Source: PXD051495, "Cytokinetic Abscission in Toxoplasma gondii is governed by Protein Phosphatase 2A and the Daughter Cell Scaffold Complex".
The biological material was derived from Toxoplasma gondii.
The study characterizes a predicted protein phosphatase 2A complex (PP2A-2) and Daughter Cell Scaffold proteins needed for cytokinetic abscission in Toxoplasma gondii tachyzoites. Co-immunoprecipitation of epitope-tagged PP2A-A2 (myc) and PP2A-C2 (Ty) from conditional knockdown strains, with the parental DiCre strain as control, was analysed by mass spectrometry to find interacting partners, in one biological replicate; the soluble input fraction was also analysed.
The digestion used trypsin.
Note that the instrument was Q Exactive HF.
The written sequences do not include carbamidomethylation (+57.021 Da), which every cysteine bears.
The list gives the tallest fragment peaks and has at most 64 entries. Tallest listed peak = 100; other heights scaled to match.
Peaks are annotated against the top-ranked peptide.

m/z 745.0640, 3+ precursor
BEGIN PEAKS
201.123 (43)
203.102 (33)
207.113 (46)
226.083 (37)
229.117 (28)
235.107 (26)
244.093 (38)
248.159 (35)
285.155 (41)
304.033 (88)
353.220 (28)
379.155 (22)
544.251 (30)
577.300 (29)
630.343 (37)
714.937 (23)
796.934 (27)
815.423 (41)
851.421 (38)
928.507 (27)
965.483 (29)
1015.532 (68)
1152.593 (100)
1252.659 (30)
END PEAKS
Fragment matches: 248.159 [y2 +TK]; 630.343 [y6]; 815.423 [y8 +AN]; 928.507 [y9 +L]; 1015.532 [y10 +S]; 1152.593 [y11 +H]; 796.934 [y15++]; 244.093 [b2 +QD]; 226.083 [b2-H2O]; 851.421 [b8-H2O]; 965.483 [b9-NH3]; 201.123 [internal SL]; 229.117 [internal DL]; 285.155 [internal LGN]
Matches: {"QDLGNIDILVHSLANGPEVTK": "fairly high"}
Modifications: none
Calculated mass: 2232.1750 Da
Mass error: -2.2 ppm
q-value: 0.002
Taxon: Toxoplasma gondii
Residues whose order the peaks leave open: Q1-D2, L3-I6, D7-V10, A14-N15, G16-V19, T20-K21